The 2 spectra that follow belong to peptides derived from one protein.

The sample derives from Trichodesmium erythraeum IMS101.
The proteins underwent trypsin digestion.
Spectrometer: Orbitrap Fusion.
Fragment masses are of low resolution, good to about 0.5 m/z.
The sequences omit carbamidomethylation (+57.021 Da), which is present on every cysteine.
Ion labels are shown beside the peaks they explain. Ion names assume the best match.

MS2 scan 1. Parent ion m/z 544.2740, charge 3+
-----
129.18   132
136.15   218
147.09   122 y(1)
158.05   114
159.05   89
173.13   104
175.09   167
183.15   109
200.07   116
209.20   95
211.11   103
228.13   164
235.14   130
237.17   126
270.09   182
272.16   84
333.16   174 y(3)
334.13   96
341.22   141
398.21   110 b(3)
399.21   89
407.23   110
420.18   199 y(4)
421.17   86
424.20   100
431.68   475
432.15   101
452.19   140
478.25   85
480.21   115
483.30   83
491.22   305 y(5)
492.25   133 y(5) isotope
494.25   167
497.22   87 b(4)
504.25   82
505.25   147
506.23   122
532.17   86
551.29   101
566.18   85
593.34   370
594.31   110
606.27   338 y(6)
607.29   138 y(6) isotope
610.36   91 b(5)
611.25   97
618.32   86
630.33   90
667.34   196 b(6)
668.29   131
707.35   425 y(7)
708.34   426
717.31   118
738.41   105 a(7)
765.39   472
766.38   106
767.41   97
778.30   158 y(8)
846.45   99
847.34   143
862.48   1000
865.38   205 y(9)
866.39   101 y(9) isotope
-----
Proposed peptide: YPHVIGVSATDASGEK
Reliability: confident, 99%

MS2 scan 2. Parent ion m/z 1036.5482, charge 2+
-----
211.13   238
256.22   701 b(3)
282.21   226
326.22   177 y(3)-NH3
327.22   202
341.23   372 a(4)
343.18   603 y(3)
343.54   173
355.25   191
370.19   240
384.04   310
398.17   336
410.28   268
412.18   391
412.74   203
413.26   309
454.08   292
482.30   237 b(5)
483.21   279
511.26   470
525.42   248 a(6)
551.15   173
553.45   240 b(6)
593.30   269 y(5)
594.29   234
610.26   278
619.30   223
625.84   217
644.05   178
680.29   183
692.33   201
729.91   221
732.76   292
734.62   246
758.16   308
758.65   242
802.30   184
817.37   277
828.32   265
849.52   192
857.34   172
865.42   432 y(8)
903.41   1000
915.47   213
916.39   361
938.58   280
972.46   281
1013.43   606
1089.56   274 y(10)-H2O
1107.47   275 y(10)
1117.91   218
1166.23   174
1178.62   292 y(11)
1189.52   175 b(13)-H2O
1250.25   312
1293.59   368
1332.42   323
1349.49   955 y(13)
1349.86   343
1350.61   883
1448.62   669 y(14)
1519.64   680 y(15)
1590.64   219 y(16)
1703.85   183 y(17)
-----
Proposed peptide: GVVIIAAVGNANQNSASYPAR
Reliability: confident, 99%

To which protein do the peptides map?
Peptidase S8 and S53, subtilisin, kexin, sedolisin (Tery_2196, Q112Z9).

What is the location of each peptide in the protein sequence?
GVVIIAAVGNANQNSASYPAR (267-287), YPHVIGVSATDASGEK (288-303).

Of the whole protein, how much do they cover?
That is 37 of 601 residues, so 6%.